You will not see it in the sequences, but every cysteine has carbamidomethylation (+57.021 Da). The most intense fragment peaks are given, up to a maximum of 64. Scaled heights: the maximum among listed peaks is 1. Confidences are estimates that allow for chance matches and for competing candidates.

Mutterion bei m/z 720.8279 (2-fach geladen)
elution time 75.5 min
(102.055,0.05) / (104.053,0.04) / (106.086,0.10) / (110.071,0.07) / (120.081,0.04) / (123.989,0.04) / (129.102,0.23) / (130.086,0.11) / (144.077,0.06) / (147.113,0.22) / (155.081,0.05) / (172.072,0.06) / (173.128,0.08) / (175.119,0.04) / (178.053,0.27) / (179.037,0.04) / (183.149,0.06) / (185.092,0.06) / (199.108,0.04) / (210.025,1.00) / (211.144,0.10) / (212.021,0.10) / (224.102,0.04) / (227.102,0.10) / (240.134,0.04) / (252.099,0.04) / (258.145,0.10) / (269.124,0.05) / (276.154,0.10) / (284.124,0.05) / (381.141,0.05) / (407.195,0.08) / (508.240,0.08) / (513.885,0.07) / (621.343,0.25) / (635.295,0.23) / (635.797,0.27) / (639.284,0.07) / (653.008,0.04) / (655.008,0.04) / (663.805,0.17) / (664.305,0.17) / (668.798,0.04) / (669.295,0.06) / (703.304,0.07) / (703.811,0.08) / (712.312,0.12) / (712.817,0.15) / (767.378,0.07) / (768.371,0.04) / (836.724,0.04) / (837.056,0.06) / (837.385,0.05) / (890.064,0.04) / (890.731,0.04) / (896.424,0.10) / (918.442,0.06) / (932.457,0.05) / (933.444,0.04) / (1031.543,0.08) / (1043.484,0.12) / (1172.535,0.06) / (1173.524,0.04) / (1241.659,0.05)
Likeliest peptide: NGPEFEKMTMEK (99%)
Modified residues: none
Theoretical neutral mass: 1439.6425 Da
Intensity explained: 45%
Bond coverage: 11 of 11
Measured neutral mass: 1439.641 Da
Order not shown by the fragments: none
Fragment matches:
* 635.797 = y10++ iso1
* 129.102 = y1-H2O
* 635.295 = y10++
* 147.113 = y1
* 664.305 = y11++ iso1
* 663.805 = y11++
* 712.817 = prec-NH3++ iso1
* 1043.484 = y8
* 712.312 = prec-NH3++
* 130.086 = y1-NH3
* 258.145 = y2-H2O
* 896.424 = y7
* 276.154 = y2
* 508.240 = y4
* 407.195 = y3
* 767.378 = y6
* 639.284 = y5
* 1172.535 = y9
* 172.072 = b2
* 144.077 = a2
* 284.124 = internal GPE
* 269.124 = b3
* 102.055 = imm. E
* 381.141 = b4-NH3
* 252.099 = b3-NH3
* 120.081 = imm. F
* 104.053 = imm. M

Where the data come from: Organisms in this study: Homo sapiens and Mus musculus. Enzymatic digestion was performed using trypsin. Instrument used: Q Exactive.